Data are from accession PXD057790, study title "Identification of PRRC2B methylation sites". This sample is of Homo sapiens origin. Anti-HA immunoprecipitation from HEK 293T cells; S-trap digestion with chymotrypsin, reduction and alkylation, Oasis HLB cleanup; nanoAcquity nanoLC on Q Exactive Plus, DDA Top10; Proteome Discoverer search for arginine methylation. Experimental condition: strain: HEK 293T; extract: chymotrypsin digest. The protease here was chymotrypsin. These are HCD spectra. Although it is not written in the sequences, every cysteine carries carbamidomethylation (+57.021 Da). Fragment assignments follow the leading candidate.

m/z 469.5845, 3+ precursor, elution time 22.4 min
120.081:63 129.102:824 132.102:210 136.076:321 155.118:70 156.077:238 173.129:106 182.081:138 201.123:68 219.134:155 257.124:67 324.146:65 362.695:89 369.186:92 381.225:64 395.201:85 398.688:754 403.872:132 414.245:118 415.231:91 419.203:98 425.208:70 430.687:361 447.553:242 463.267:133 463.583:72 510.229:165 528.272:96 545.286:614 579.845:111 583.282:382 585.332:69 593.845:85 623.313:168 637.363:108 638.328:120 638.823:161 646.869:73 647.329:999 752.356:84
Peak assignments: [(182.081, "y1"), (395.201, "y3"), (510.229, "y4"), (623.313, "y5"), (752.356, "y6"), (583.282, "y9^2+"), (647.329, "y10^2+"), (638.328, "y10-18^2+"), (638.823, "y10-17^2+"), (463.583, "prec-18^3+"), (136.076, "imm(Y)")]
Top candidate: IKRQEELDRGY, 99%
Modified residues: none
Elemental formula: C60H99N19O20
Calculated monoisotopic mass: 1405.7314 Da
Intensity explained: 34%
Organism: Homo sapiens
Stretches of unproven order: R3-E5, R9-G10